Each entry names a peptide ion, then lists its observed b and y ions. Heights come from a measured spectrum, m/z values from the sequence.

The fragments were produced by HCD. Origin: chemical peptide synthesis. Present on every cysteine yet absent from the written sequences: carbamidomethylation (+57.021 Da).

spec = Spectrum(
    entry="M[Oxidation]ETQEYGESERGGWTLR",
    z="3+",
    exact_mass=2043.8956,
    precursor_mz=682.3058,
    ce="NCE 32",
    mass_to_charge=np.array([175.119, 277.085, 288.203, 378.133, 423.241, 487.762, 506.192, 531.278, 595.799, 624.310, 632.352, 635.234, 689.373, 705.842, 770.363, 834.392, 884.916, 949.437]),
    intensity=np.array([11.7, 26.1, 1.2, 9.2, 3.9, 1.2, 1.2, 20.8, 4.8, 50.2, 1.2, 1.6, 5.1, 57.5, 53.2, 54.3, 100.0, 16.3]),
    assignment=["y1", "b2", "y2", "b3", "y7²⁺", "y8²⁺", "b4", "y9²⁺", "y10²⁺", "y11²⁺", "y5", "b5", "y6", "y12²⁺", "y13²⁺", "y14²⁺", "y15²⁺", "y16²⁺"]
)

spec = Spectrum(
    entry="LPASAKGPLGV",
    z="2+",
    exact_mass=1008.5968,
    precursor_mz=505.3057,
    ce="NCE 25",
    mass_to_charge=np.array([118.086, 175.108, 211.144, 282.181, 288.192, 361.713, 369.213, 385.245, 400.237, 418.255, 440.250, 442.266, 446.766, 448.764, 568.345, 570.361, 625.367, 641.398, 722.420, 728.430, 799.467, 835.504, 892.525, 896.520]),
    intensity=np.array([1.0, 4.3, 9.7, 3.7, 0.3, 2.1, 1.6, 0.6, 0.9, 5.7, 2.3, 2.3, 3.0, 100.0, 1.1, 2.0, 1.3, 3.4, 0.9, 9.0, 17.9, 3.4, 0.9, 4.9]),
    assignment=["y1", "y2", "b2", "b3", "y3", "b8²⁺", "b4", "y4", "y9²⁺", "b9²⁺", "b5", "y5", "b10²⁺", "y10²⁺", "b6", "y6", "b7", "y7", "b8", "y8", "y9", "b9", "b10", "y10"]
)

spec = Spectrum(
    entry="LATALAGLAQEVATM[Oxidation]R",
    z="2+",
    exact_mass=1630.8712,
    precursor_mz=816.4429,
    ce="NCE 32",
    mass_to_charge=np.array([175.119, 185.128, 286.176, 322.154, 357.213, 423.202, 470.297, 494.239, 541.334, 581.798, 593.308, 598.356, 638.340, 711.440, 722.350, 782.477, 850.409, 910.536, 921.446, 1034.530, 1039.578, 1091.551, 1162.589, 1275.673, 1346.710]),
    intensity=np.array([7.7, 21.2, 35.6, 4.9, 42.4, 17.1, 18.2, 25.4, 8.4, 2.0, 18.1, 18.4, 2.0, 6.1, 17.1, 4.6, 38.4, 1.5, 70.4, 19.9, 2.0, 100.0, 75.0, 22.9, 5.6]),
    assignment=["y1", "b2", "b3", "y2", "b4", "y3", "b5", "y4", "b6", "y11²⁺", "y5", "b7", "y12²⁺", "b8", "y6", "b9", "y7", "b10", "y8", "y9", "b11", "y10", "y11", "y12", "y13"]
)

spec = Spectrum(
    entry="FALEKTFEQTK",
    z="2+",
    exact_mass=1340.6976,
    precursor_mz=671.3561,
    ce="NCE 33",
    mass_to_charge=np.array([147.113, 219.113, 248.160, 332.197, 376.219, 441.240, 461.239, 505.262, 505.761, 562.303, 597.822, 652.330, 690.382, 753.378, 881.473, 966.493, 1010.515, 1094.552, 1123.599, 1194.636]),
    intensity=np.array([47.6, 100.0, 35.3, 28.8, 16.2, 20.0, 13.1, 16.8, 11.2, 50.9, 44.4, 31.1, 11.5, 72.5, 63.3, 8.2, 52.5, 6.7, 29.1, 10.3]),
    assignment=["y1", "b2", "y2", "b3", "y3", "y7²⁺", "b4", "y4", "y8²⁺", "y9²⁺", "y10²⁺", "y5", "b6", "y6", "y7", "b8", "y8", "b9", "y9", "y10"]
)

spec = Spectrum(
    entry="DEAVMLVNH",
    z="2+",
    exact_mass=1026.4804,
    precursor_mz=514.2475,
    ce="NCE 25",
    mass_to_charge=np.array([156.077, 245.077, 270.120, 316.114, 369.188, 415.182, 482.272, 613.313, 712.381, 783.418, 872.418]),
    intensity=np.array([100.0, 19.4, 3.8, 18.3, 5.4, 5.6, 5.5, 19.4, 9.8, 10.8, 5.8]),
    assignment=["y1", "b2", "y2", "b3", "y3", "b4", "y4", "y5", "y6", "y7", "b8"]
)

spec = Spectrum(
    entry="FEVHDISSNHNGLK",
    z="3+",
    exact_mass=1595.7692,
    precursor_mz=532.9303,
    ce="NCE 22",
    mass_to_charge=np.array([147.113, 277.118, 284.664, 341.685, 376.187, 385.201, 414.698, 428.717, 431.261, 485.259, 513.246, 542.773, 568.320, 583.765, 611.302, 628.273, 640.786, 660.836, 669.297, 682.363, 725.358, 725.839, 741.357, 769.395, 828.389, 856.427, 969.511, 1029.464, 1084.538]),
    intensity=np.array([6.4, 38.7, 2.5, 1.9, 4.3, 3.7, 1.6, 5.2, 3.9, 12.5, 5.2, 13.8, 4.8, 5.3, 54.8, 10.5, 2.4, 100.0, 6.3, 2.9, 19.5, 28.3, 2.3, 2.8, 2.2, 5.1, 1.9, 1.7, 1.7]),
    assignment=["y1", "b2", "y5²⁺", "y6²⁺", "b3", "y7²⁺", "b7²⁺", "y8²⁺", "y4", "y9²⁺", "b4", "y10²⁺", "y5", "b10²⁺", "y11²⁺", "b5", "b11²⁺", "y12²⁺", "b12²⁺", "y6", "y13²⁺", "b13²⁺", "b6", "y7", "b7", "y8", "y9", "b9", "y10"]
)

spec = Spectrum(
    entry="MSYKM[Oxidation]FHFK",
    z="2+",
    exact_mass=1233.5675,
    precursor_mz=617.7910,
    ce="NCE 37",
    mass_to_charge=np.array([147.113, 219.080, 294.181, 382.143, 427.223, 431.240, 508.755, 552.271, 578.309, 725.344, 804.342, 853.439, 941.401, 1103.534]),
    intensity=np.array([100.0, 42.4, 83.6, 6.0, 16.3, 52.8, 12.8, 17.9, 29.6, 30.4, 7.4, 26.4, 6.8, 11.5]),
    assignment=["y1", "b2", "y2", "b3", "y6²⁺", "y3", "y7²⁺", "y8²⁺", "y4", "y5", "b6", "y6", "b7", "y8"]
)

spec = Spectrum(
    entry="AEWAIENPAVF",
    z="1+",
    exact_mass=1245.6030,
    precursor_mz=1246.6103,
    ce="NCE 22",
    mass_to_charge=np.array([265.155, 336.192, 387.166, 433.245, 458.203, 547.287, 571.287, 676.330, 700.330, 789.414, 814.373, 860.451, 911.426, 982.463, 1046.531, 1081.531]),
    intensity=np.array([0.8, 0.3, 4.7, 23.3, 22.9, 25.3, 27.2, 11.5, 33.0, 4.6, 76.7, 3.0, 8.9, 32.7, 5.3, 100.0]),
    assignment=["y2", "y3", "b3", "y4", "b4", "y5", "b5", "y6", "b6", "y7", "b7", "y8", "b8", "b9", "y9", "b10"]
)